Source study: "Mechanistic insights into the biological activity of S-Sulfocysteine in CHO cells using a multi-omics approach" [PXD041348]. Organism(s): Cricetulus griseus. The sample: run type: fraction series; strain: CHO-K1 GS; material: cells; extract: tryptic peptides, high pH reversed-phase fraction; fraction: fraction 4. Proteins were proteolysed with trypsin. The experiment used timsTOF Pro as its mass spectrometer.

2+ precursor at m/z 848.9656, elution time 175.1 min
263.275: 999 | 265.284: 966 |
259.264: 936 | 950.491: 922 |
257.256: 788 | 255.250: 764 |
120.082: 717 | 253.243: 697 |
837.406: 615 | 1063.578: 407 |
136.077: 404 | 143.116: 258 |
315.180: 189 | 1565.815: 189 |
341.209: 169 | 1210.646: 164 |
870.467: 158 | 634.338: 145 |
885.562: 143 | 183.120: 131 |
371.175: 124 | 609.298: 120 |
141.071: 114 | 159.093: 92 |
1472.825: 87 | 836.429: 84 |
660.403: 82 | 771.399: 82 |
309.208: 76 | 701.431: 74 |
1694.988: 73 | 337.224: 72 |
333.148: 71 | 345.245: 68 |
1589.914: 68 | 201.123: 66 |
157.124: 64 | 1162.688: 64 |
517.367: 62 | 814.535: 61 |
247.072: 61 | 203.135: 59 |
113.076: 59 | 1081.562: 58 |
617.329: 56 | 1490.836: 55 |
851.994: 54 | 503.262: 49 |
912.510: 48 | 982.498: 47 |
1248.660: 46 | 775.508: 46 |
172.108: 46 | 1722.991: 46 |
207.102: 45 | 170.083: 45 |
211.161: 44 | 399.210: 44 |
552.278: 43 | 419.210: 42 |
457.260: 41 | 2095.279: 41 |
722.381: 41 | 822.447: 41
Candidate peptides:
  (+304.21)-C(+57.02)SGLDLIFGLNAL	very high
PTMs: a TMTpro tag on the N-terminus and carbamidomethylation on C1 | Elemental formula: C70[13C]7H126N16[15N]2O22S | Precursor mass error: -1.4 ppm | Intensity explained: 27% | Bonds covered: 9 of 12 | Measured neutral mass: 1695.917 Da | Peptide ends: one end was not made by the enzyme | Order taken from the database: C1-S2, G9-N11
Peak identities: 203.135 y2 +AL, 552.278 b2 +(+304.21)-C(+57.02)S, 609.298 b3 +G, 722.381 b4 +L, 837.406 b5 +D, 950.491 b6 +L, 1063.578 b7 +I, 1210.646 b8 +F, 1565.815 b12, 617.329 y6-NH3, 120.082 F immonium